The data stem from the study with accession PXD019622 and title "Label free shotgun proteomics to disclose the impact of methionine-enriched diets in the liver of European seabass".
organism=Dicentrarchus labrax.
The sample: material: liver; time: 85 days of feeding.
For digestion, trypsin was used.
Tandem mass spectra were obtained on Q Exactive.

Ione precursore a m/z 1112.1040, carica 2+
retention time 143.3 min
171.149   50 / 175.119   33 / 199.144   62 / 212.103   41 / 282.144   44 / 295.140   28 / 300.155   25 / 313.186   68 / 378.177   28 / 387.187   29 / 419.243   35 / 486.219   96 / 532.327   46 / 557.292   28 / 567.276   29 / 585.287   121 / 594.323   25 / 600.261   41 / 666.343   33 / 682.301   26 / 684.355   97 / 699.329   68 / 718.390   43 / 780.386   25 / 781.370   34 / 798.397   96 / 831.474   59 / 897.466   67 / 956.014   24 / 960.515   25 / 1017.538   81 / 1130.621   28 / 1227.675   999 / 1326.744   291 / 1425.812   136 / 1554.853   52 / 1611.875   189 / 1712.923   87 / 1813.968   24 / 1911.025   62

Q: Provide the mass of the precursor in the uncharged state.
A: Neutral mass = 2 × (m/z − 1.00728) = 2222.193 Da.

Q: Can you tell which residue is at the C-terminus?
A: It is arginine (R).

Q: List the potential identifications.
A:
* VVNPTTGEVVPLGELGEIMIR (almost certain, 99%)

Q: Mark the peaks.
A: 1227.675 = y11 | 1326.744 = y12 | 1611.875 = y15 | 1425.812 = y13 | 585.287 = int. PTTGEV | 486.219 = int. PTTGE | 798.397 = b8 | 1712.923 = y16 | 1017.538 = y9 | 313.186 = b3 | 897.466 = b9 | 199.144 = b2 | 1911.025 = y18 | 831.474 = y7 | 1554.853 = y14 | 171.149 = a2 | 532.327 = y4 | 282.144 = int. PTT-18 | 718.390 = y6 | 212.103 = int. NP | 419.243 = y3 | 781.370 = b8-17 | 175.119 = y1 | 387.187 = int. TGEV | 1130.621 = y10 | 300.155 = int. PTT | 960.515 = y8 | 780.386 = b8-18 | 594.323 = b6-18 | 1813.968 = y17 | 956.014 = y18^2

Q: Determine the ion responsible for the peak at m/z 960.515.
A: The annotation at m/z 960.515 is y8, which stands for the last 8 residues (ELGEIMIR), charge 1+.

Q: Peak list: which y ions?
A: y1, y3, y4, y6, y7, y8, y9, y10, y11, y12, y13, y14, y15, y16, y17 and y18.

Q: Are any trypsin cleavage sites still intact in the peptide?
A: Count: 0.